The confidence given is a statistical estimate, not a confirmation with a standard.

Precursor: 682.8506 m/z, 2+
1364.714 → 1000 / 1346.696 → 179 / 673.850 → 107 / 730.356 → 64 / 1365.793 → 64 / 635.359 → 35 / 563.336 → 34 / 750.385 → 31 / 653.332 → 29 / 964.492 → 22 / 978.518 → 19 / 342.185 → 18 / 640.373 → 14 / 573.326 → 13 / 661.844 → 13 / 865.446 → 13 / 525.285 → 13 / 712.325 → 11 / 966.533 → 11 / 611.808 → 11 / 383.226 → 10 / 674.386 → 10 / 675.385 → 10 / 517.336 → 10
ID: RPFVDDLYSPR
Confidence: 0.90
PTMs: none; Molecular formula: C62H93N17O18; Calculated mass: 1363.6884 Da; Share of listed intensity explained: 15%; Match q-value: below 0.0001; Observed mass: 1363.687 Da; Stretches of unproven order: R1-F3, V4-D5, L7-R11
Ions assigned: 383.226 -> b3-H2O+, 635.359 -> y5+, 673.850 -> precursor-H2O++, 730.356 -> b6+, 750.385 -> y6+, 964.492 -> y8+

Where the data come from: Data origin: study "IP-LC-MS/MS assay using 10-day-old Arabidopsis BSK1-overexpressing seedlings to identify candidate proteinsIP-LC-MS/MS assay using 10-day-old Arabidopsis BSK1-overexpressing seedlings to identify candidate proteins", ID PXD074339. The sample was sourced from Arabidopsis thaliana. Conditions of this sample: material: seedlings; time: 10 days; extract: anti-GFP immunoprecipitation. For digestion, trypsin was used. Which instrument and fragmentation? timsTOF Pro and CID.